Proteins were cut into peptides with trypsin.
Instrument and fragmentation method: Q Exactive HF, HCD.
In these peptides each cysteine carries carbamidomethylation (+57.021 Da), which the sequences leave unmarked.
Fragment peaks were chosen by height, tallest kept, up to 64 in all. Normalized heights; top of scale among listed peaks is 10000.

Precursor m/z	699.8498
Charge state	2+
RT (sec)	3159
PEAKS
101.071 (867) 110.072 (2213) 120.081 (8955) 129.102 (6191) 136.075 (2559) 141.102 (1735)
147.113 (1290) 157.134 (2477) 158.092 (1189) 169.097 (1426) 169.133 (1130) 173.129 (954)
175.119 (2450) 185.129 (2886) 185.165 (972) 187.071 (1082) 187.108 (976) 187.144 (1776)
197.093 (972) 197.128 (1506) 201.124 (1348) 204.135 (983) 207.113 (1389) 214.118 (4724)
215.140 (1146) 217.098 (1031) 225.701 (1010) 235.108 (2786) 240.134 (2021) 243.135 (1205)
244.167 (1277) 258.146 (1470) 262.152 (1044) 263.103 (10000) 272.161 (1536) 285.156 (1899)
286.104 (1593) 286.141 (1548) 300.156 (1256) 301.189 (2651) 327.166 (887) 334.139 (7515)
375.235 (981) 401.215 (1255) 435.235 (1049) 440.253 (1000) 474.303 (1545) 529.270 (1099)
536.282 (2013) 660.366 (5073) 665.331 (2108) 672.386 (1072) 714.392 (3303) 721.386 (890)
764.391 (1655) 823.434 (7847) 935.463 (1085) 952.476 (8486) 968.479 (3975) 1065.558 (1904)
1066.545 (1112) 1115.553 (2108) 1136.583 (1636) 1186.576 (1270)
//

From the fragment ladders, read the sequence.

In neutral form, the 2+ precursor at m/z 699.8498 has a mass of 1397.685 Da.

y fragments, read from the C-terminus, starting with one water and one proton (19.018):
y1 175.119: +156.101 = R
y2 262.152: +87.033 = S
y3 375.235: +113.083 = L/I
y4 474.303: +99.068 = V
y ion 660.366: +186.063 = tentatively W, or A + D, or E + G, order unknown
y ion 823.434: +163.068 = Y
y ion 952.476: +129.042 = E
y ion 1065.558: +113.082 = L/I
From: last y ion; to: whole peptide (MH+); difference: 333.13 = tentatively F + W, or M(+15.99) + W, order unknown

b ions read from the N-terminal end; the starting point is a proton (1.007):
b2 263.103: +262.096 = tentatively D + F, or M + M, order unknown
b3 334.139: +71.036 = A

Together the steps give (262.096 Da)ALEY(186.063 Da)VLSR, with each open stretch written as its mass. Leu and Ile weigh the same, so both are written L.

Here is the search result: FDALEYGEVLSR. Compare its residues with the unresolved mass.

262.096 Da is FD, whose residues add up to 262.095.
186.063 Da is GE, whose residues add up to 186.064.
Its calculated mass is 1397.683 Da, and the precursor gives 1397.685.

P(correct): 99%
Fragment annotation:
ion	m/z
imm(F)	120.081
imm(Y)	136.075
internal AL-CO	157.134
y1-NH3	158.092
internal LS-CO	173.129
y1	175.119
internal AL	185.129
internal DA	187.071
internal LS	201.124
internal LE-CO	215.140
a2	235.108
internal LE	243.135
y2	262.152
b2	263.103
internal GEV	286.141
internal DAL	300.156
b3	334.139
y3	375.235
y4	474.303
y6	660.366
y7	823.434
y8	952.476
y9	1065.558
Probably mixed in: VNAFGFVETPYR, 2+, precursor 700.36. Ions: b2 214.118, b3 285.156, y3 435.235, y4 536.282, y6 764.391, y8 968.479, y9 1115.553